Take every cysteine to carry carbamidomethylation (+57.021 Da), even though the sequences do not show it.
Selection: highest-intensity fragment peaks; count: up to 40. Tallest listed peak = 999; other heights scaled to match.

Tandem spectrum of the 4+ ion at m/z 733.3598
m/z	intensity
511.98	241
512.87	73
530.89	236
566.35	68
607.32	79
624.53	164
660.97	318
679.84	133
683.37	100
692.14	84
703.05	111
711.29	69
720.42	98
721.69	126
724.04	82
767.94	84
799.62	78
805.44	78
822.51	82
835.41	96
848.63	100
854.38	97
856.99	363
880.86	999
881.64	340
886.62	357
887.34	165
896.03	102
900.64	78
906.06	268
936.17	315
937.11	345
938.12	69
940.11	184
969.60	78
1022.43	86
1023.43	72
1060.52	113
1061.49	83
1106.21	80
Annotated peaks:
y_5: 607.32
y_6: 720.42
y_7: 835.41
y_9: 1060.52
y_9 2+: 530.89
y_10 2+: 566.35
y_23 3+: 886.62
y_24 3+: 940.11
b_15 2+: 900.64
b_16 2+: 936.17
b_16 3+: 624.53
b_19 2+: 1106.21
y_9 iso1: 1061.49
First choice: ICDLLVANNHFAHFFAPQN(deam)LTNMNK (likely); or ICDLLVANNHFAHFFAPQ(deam)NLTNMNK (long shot); or ICDLLVANNHFAHFFAPQNLTNMN(deam)K (long shot); or ICDLLVANNHFAHFFAPQNLTN(deam)MNK (long shot)
Protein: Inter-alpha-trypsin inhibitor heavy chain H1 (ITIH1, P19827); Position in protein: 267-291; Species: Homo sapiens; Precursor neutral mass: 2929.410 Da

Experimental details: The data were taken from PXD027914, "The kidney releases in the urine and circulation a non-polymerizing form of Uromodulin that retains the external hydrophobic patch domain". The sample was obtained from Homo sapiens. Experimental condition: method: Orbitrap Fusion Lumos, trypsin digest, CID. Digested with trypsin. Fragmentation type: CID. Fragment masses are of low resolution, good to about 0.5 m/z.